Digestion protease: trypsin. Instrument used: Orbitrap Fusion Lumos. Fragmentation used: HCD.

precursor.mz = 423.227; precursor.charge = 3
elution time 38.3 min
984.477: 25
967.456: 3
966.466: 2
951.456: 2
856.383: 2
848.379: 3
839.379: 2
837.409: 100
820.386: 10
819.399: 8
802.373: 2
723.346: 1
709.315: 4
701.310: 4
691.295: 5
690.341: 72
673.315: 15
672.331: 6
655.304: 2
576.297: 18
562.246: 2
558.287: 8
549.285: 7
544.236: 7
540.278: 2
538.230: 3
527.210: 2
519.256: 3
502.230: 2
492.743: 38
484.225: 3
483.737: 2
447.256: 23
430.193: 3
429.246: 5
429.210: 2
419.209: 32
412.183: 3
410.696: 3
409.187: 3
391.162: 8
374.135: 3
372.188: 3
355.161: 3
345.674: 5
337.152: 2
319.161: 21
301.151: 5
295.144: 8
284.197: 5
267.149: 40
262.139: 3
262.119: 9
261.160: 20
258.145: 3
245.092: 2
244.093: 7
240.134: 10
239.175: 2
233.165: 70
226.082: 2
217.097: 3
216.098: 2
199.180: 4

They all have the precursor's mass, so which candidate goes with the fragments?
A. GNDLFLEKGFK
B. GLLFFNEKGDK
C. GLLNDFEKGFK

B, namely GLLFFNEKGDK. b and y ions matched: 0 for A, 12 for B and 4 for C.

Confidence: 0.99
Peak identities:
  216.098 internal-NE-CO
  226.082 internal-NE-H2O
  233.165 internal-LF-CO
  240.134 internal-EK-H2O
  244.093 internal-NE
  258.145 internal-EK
  261.160 internal-LF
  262.119 internal-FN
  262.139 y2
  267.149 internal-FF-CO
  284.197 b3
  295.144 internal-FF
  301.151 y3-H2O
  319.161 y3
  345.674 y6++
  372.188 internal-NEK
  391.162 internal-FNE
  409.187 internal-FFN
  410.696 y7-NH3++
  419.209 y7++
  429.210 internal-NEKG
  429.246 y4-H2O
  430.193 internal-EKGD
  447.256 y4
  483.737 y8-H2O++
  484.225 y8-NH3++
  492.743 y8++
  519.256 internal-FNEK
  538.230 internal-FFNE
  540.278 y9-H2O++
  549.285 y9++
  558.287 y5-H2O
  576.297 y5
  672.331 y6-H2O
  673.315 y6-NH3
  690.341 y6
  819.399 y7-H2O
  820.386 y7-NH3
  837.409 y7
  966.466 y8-H2O
  967.456 y8-NH3
  984.477 y8